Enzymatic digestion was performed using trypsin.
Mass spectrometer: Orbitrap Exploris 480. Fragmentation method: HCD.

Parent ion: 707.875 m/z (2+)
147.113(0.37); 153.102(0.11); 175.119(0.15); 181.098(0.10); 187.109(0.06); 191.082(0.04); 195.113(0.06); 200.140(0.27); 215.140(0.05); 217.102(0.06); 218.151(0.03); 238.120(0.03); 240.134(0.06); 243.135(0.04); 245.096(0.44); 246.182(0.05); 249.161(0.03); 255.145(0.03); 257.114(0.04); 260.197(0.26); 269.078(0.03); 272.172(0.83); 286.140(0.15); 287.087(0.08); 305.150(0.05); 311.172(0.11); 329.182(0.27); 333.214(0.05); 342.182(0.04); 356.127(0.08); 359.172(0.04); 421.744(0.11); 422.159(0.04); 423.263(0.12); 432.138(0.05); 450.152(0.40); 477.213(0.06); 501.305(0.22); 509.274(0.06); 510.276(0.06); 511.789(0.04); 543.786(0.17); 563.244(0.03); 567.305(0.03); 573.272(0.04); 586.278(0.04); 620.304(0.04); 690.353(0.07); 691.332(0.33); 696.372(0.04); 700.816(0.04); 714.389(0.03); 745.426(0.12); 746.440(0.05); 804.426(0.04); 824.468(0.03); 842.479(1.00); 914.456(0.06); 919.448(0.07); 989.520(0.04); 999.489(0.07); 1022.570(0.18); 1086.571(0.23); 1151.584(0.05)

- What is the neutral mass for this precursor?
  Neutral mass: 1413.735 Da; formula: (m/z − 1.00728) × 2.

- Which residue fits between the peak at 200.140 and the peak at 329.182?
  With a residue mass of 129.043, glutamate (E) matches the gap of 129.042.

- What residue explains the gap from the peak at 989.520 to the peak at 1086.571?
  A difference of 97.051 is observed; it matches proline (P), residue mass 97.053.

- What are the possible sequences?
  AKEPM(ox)PPFPASVK (confidence 99%)

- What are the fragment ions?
  y8 842.479; y1 147.113; b3 329.182; b2 200.140; y10 1086.571; y5 501.305; y10-CH4SO 1022.570; y10++ 543.786; y7 745.426; b3-H2O 311.172; y8++ 421.744; internal PPFPA 510.276; b5-CH4SO 509.274; b8 914.456; y3 333.214; y2 246.182; b5 573.272; y10-CH4SO++ 511.789; internal PPF 342.182; y9 989.520; y8-H2O 824.468